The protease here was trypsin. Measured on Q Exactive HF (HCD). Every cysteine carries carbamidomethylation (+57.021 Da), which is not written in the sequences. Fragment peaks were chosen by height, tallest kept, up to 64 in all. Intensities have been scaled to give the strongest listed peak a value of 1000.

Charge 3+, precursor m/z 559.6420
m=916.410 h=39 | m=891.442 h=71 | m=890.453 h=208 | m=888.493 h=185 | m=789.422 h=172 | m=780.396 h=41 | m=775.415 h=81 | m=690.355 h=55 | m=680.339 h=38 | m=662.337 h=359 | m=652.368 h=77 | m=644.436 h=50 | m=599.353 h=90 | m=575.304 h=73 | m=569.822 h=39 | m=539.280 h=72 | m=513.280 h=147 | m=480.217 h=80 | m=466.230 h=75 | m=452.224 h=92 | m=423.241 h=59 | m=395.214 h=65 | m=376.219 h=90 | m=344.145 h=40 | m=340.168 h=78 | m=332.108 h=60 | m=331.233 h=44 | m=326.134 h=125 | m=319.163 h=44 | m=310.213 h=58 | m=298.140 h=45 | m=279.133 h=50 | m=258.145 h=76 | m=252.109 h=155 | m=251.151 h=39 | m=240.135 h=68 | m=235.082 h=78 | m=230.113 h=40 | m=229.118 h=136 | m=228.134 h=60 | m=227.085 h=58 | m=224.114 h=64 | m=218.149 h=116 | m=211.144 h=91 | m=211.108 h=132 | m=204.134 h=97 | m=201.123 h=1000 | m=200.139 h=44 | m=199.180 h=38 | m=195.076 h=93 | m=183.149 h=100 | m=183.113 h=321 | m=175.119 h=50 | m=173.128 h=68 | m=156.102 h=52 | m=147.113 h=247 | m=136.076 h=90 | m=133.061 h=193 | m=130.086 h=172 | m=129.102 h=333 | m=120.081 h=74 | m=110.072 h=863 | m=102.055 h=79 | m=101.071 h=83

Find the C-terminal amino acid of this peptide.
K (lysine).

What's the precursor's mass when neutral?
(m/z − 1.00728) × 3 = 1675.904 Da.

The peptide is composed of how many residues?
Length: 14 residues.

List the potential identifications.
DINHPIVVHIYTQK
Match confidence: very high, 99%

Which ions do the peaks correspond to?
101.07 [immonium Q], 110.07 [immonium H], 129.10 [y1-H2O], 130.09 [y1-NH3], 136.08 [immonium Y], 147.11 [y1], 183.15 [internal PI-CO], 200.14 [internal IN-CO], 201.12 [a2], 211.11 [b2-H2O], 211.14 [internal PI], 224.11 [internal NH-CO], 228.13 [internal IN], 229.12 [b2], 230.11 [internal TQ], 251.15 [internal HI], 252.11 [internal NH], 258.15 [y2-NH3], 310.21 [internal PIV], 326.13 [b3-NH3], 376.22 [y3], 395.21 [b7^2+], 452.22 [a4], 480.22 [b4], 513.28 [b9^2+], 539.28 [y4], 569.82 [b10^2+], 599.35 [y10^2+], 652.37 [y5], 690.36 [b6], 789.42 [b7], 888.49 [b8]
Probable co-eluting peptide: EVDLSDEIAK, charge 2, m/z 559.78; its peaks: 218.15 [y2], 331.23 [y3], 344.15 [b3], 575.30 [y5], 662.34 [y6], 775.42 [y7]